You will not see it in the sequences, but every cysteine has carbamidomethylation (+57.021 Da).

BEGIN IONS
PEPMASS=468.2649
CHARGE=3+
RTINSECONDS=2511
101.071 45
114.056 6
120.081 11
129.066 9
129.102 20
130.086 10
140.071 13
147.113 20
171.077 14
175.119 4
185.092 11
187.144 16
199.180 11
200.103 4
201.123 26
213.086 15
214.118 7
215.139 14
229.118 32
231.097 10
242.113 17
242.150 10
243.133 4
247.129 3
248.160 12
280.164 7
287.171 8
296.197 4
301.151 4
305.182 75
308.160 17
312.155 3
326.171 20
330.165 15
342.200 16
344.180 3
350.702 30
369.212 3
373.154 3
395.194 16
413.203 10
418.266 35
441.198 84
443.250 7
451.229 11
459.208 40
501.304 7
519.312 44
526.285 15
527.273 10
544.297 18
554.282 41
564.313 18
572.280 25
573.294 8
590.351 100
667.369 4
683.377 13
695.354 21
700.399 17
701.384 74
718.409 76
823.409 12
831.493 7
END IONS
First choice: ETLDLIQATIGTK, probability 99%
Modified residues: none
Error: +1.0 ppm
Bonds covered: 11 of 12
Protein: Neuropeptide (NEZAVI_LOCUS15863, A0A9P0HVU8)
Organism: Nezara viridula
Measured neutral mass: 1401.773 Da
Order not shown by the fragments: E1-T2
Marked peaks:
m/z 590.351: y6
m/z 441.198: b4-H2O
m/z 718.409: y7
m/z 305.182: y3
m/z 701.384: y7-NH3
m/z 101.071: Imm-Q
m/z 519.312: y5
m/z 554.282: b5-H2O
m/z 459.208: b4
m/z 418.266: y4
m/z 229.118: int LD
m/z 350.702: y7-H2O^2
m/z 201.123: y4-NH3^2
m/z 147.113: y1
m/z 326.171: b3-H2O
m/z 129.102: y1-H2O
m/z 700.399: y7-H2O
m/z 187.144: int TL-CO
m/z 342.200: int LDL
m/z 330.165: int TLD
m/z 213.086: b2-H2O
m/z 215.139: int TL
m/z 248.160: y2
m/z 231.097: b2
m/z 242.150: int IQ
m/z 130.086: y1-NH3
m/z 287.171: y3-H2O
m/z 831.493: y8
m/z 443.250: int TLDL
m/z 501.304: y5-H2O
m/z 667.369: b6-H2O
m/z 200.103: int QA
m/z 301.151: int QAT
m/z 344.180: b3
m/z 312.155: int TLD-H2O

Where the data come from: Sample source (organism): Nezara viridula. Sample details: material: salivary glands; sex and stage: mature female; extract: soluble protein extract, trypsin digest. Proteins were cut into peptides with trypsin. The peptides were measured on Q Exactive Plus.